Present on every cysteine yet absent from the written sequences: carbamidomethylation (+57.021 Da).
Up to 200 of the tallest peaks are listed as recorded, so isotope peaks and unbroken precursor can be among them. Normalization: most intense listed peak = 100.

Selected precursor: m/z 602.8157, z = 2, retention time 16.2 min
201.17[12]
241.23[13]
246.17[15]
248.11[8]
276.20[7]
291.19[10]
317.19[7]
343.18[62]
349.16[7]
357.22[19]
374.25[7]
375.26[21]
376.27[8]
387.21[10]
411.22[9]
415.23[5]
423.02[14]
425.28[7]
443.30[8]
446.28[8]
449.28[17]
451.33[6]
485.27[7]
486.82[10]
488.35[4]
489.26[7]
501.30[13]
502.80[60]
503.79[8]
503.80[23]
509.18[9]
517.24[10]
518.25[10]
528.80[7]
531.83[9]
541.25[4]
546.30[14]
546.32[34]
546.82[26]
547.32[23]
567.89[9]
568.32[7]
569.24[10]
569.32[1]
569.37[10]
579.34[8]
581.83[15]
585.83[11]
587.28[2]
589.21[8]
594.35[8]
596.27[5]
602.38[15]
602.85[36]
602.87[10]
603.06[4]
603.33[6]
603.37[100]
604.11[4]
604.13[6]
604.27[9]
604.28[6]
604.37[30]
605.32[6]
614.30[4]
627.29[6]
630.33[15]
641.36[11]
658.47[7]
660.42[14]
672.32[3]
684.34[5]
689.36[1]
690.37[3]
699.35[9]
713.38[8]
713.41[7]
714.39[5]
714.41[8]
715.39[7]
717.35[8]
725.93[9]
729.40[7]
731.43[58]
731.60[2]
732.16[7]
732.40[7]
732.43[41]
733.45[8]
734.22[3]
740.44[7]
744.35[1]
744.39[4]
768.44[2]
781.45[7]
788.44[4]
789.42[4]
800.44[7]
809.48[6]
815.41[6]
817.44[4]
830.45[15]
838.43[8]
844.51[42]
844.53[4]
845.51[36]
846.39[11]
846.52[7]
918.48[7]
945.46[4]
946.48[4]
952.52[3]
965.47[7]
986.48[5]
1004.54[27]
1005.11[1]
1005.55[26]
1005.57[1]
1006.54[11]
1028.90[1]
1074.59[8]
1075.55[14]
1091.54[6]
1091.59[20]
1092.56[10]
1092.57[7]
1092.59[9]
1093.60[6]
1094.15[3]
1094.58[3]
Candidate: ISCLQDLVEK (99%)
PTMs: only the fixed ones | Calculated monoisotopic mass: 1203.6169 Da | Mass error: -0.1 ppm | Intensity explained: 29% | Bond coverage: 7 of 9 | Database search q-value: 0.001 | Residues the ladder does not order: Q5-D6, E9-K10
Interpreted peaks: 201.17 (b2); 276.20 (y2); 343.18 (b3-H2O); 357.22 (y3-H2O or y6-H2O 2+); 375.26 (y3); 446.28 (a4); 488.35 (y4); 502.80 (y8 2+); 546.32 (y9 2+); 689.36 (a6); 699.35 (b6-H2O); 713.38 (y6-H2O); 717.35 (b6); 731.43 (y6); 830.45 (b7); 844.51 (y7); 986.48 (y8-H2O); 1004.54 (y8); 1074.59 (y9-NH3); 1091.59 (y9); 1092.56 (y9 iso1)

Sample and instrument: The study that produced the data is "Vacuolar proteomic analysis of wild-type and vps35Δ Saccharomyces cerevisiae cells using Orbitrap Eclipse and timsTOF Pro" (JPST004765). Biological source: Saccharomyces cerevisiae. Sample conditions: strain: BY4741; material: isolated vacuoles; genotype: vps35 deletion; time: stationary phase. Proteolytic enzyme: trypsin. Fragments were measured at unit resolution, so match them within 0.5 m/z.